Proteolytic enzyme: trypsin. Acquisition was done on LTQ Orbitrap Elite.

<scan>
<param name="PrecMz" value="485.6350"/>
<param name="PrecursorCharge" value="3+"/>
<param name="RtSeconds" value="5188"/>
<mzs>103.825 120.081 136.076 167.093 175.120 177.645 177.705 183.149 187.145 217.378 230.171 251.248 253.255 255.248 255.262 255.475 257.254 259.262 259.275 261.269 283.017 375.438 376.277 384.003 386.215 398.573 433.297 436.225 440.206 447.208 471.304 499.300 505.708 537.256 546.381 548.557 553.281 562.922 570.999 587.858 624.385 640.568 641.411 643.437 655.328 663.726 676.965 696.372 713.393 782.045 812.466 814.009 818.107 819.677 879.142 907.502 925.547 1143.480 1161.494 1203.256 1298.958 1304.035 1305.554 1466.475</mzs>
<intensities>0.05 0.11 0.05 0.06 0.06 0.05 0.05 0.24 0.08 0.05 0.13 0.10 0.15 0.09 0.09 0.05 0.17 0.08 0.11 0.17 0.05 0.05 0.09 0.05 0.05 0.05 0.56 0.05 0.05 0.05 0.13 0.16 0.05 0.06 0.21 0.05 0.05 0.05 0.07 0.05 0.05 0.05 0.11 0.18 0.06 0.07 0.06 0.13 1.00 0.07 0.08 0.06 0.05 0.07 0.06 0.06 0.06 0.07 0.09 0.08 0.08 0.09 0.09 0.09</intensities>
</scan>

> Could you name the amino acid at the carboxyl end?
Lysine, i.e. K.

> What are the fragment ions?
y1: 376.277
y2: 433.297
y3: 546.381
y4: 643.437
b4: 386.215
b5: 499.300
b7: 713.393
b8: 812.466
b7-NH3: 696.372
a5: 471.304
cleaved tag: 230.171

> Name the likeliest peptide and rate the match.
RTGAIVDVPIGK[+229.1629], probability 99%

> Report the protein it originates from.
ATP synthase subunit alpha (MGAL_10B056553, A0A8B6CRC1), residues 131 to 142.

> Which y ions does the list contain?
y1, y2, y3 and y4.

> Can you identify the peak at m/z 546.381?
The peak at m/z 546.381 is assigned to y3, which represents the last 3 residues (IGK), charge 1+.

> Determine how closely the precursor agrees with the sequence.
Referenced to the computed m/z of 485.6346, the error is +0.8 ppm.